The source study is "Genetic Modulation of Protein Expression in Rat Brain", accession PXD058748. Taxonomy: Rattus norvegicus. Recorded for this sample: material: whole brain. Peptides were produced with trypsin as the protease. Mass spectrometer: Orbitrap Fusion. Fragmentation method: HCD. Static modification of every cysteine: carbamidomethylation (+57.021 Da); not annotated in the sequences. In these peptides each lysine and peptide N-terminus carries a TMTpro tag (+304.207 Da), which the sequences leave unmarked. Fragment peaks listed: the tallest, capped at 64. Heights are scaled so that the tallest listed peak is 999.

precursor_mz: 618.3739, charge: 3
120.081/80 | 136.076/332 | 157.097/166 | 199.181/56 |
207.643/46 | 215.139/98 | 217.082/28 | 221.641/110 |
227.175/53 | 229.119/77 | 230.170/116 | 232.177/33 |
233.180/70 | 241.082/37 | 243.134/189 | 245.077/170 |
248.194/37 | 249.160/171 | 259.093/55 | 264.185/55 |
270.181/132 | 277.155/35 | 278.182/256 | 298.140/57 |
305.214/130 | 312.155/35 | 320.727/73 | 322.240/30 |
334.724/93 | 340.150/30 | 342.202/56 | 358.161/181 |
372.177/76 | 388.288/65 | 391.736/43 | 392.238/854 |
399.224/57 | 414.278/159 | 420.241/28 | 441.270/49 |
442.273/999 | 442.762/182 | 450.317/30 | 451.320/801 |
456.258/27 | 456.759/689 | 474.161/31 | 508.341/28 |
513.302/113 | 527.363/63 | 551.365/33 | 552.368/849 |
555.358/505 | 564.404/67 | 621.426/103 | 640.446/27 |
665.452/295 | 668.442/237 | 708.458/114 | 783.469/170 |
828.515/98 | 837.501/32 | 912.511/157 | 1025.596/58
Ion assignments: imm. Y 136.076, internal-LL-CO 199.181, internal-IT 215.139, internal-DE-CO 217.082, b1^2 221.641, internal-LL 227.175, internal-LD 229.119, internal-EL 243.134, internal-DE 245.077, internal-LY-CO 249.160, internal-LY 277.155, b2^2 278.182, cleaved tag 305.214, b3^2 334.724, internal-LDE-H2O 340.150, internal-LLD 342.202, internal-LDE 358.161, b4^2 392.238, a1 414.278, b1 442.273, y1 451.320, b5^2 456.759, b6^2 513.302, a2 527.363, y2 552.368, b2 555.358, a3 640.446, y3 665.452, b3 668.442, b4 783.469, y4 828.515, b5 912.511, b6 1025.596
Candidate peptides:
1) HLLDELYITK, probability 99%
Modifications: only the fixed ones | Chemical formula: C74[13C]14H143N15[15N]4O23 | Theoretical neutral mass: 1852.0955 Da | Precursor mass error: +2.3 ppm | Intensity explained: 80% | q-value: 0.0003 | Neutral mass: 1852.100 Da